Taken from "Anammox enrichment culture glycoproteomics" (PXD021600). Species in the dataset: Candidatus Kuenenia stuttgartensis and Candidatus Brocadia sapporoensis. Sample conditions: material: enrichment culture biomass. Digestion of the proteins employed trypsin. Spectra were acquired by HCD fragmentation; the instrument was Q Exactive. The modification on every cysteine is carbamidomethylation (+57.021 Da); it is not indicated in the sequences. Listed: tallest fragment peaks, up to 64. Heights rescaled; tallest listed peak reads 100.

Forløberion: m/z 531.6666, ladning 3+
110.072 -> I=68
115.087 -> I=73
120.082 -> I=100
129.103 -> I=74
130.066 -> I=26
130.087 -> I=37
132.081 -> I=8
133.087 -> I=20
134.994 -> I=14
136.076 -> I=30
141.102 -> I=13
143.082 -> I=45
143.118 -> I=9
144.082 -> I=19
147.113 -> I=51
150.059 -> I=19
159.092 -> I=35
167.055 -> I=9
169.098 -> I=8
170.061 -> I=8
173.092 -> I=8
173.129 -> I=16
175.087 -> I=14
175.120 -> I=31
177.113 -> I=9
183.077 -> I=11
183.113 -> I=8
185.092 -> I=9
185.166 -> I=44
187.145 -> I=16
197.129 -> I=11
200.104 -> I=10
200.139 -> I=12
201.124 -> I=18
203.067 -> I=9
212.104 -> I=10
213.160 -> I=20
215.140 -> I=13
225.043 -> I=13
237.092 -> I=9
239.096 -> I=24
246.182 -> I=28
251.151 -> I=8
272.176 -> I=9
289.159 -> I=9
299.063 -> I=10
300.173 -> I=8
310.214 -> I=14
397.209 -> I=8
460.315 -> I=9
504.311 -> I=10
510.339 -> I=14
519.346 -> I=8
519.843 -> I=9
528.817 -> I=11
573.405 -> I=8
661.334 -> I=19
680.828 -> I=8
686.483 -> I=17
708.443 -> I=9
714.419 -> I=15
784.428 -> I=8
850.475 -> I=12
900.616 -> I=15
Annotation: H immonium (110.072); a(2) (115.087); y(1)-H2O (129.103); y(1)-NH3 (130.087); b(2) (143.082); y(1) (147.113); y(2) (246.182); y(4) (460.315); y(9)-H2O 2+ (510.339); y(9) 2+ (519.346); y(9) 2+ M+1 (519.843); y(5) (573.405); y(6) (686.483); y(8) (900.616)
Putative peptide: AAQTALHTILLTLVK
Confidence: almost certain
Other candidates: none
PTMs: none
Monoisotopic mass: 1591.9661 Da
Precursor mass error: +7.4 ppm
Explained intensity: 37%
Bonds covered: 8 of 14
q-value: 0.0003
Neutral mass: 1591.978 Da
Residues the ladder does not order: Q3-L6, T8-I9, T12-L13